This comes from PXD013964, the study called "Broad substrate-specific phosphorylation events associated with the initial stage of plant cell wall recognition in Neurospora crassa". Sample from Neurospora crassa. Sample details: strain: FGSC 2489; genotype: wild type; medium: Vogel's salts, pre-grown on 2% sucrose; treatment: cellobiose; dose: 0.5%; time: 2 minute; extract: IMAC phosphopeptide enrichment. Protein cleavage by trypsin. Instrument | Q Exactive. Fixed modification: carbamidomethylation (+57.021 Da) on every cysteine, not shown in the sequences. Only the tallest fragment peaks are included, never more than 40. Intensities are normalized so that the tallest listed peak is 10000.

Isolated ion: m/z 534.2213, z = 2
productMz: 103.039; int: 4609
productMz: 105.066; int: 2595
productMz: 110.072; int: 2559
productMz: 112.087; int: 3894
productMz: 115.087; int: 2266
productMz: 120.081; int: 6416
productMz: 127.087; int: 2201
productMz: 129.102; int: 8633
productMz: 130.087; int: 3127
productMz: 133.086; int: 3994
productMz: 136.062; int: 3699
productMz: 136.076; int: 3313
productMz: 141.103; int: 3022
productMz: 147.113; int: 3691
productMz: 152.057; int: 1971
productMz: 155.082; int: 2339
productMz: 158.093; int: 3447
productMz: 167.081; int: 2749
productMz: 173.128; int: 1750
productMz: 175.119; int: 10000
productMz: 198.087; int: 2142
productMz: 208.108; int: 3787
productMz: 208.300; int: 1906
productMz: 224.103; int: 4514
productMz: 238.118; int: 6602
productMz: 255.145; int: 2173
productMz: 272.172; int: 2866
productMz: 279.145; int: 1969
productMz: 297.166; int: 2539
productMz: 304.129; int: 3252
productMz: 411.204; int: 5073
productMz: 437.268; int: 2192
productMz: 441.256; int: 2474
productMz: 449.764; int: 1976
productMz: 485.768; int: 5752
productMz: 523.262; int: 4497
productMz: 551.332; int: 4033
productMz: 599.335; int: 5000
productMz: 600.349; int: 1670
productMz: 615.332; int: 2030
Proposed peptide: GPS[Phospho]M[Oxidation]PVMPR (moderate); GPS[Phospho]MPVM[Oxidation]PR (very weak)
These differ only in where the modification sits.
Taxon: Neurospora crassa
Peak identities for the first candidate: y1 175.119; y2 272.172; y5 599.335; b2 155.082; y1-NH3 158.093; y2-NH3 255.145; b3-H3PO4 224.103; a2 127.087; Imm-R-NH3 112.087